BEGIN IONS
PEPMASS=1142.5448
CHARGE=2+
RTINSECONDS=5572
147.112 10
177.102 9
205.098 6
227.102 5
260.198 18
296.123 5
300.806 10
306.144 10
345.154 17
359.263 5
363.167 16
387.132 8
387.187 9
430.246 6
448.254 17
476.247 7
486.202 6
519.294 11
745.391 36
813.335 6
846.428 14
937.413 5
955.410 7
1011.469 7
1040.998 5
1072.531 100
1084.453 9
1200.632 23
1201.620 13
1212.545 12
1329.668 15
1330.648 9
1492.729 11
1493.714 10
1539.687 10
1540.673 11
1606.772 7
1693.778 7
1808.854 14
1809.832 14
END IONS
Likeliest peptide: GFTGIDSNYEKPETPEC[+57.0215]VLK (secure, 99%)
Modified residues: carbamidomethylation on C17
Share of listed intensity explained: 80%
Bond coverage: 15 of 19
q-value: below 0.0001
Protein match: 3'-phosphoadenosine 5'-phosphosulfate synthase 2 (Papss2, F7FL77)
Residues: 173-192
Organism: Rattus norvegicus
Stretches of unproven order: G1-F2, D6-S7, P12-E13, P15-E16
Fragment assignments:
  1072.531 y9
  745.391 y6
  1200.632 y10
  260.198 y2
  345.154 b4-H2O
  448.254 a5
  363.167 b4
  1329.668 y11
  1808.854 y15
  846.428 y7
  1212.545 b11
  519.294 y4
  1492.729 y12
  1539.687 b14
  147.112 y1
  306.144 b3
  177.102 a2
  1084.453 b10
  387.187 internal TGID
  387.132 internal PEC[+57.0215]
  955.410 b9
  1606.772 y13
  476.247 b5
  205.098 b2
  486.202 internal PEC[+57.0215]V
  359.263 y3
  227.102 internal PE
  937.413 b9-H2O

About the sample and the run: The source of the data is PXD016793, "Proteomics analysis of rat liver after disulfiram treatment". The sample was obtained from Rattus norvegicus. Digestion was done with trypsin. Peptides were fragmented with HCD and the spectra were recorded on Q Exactive.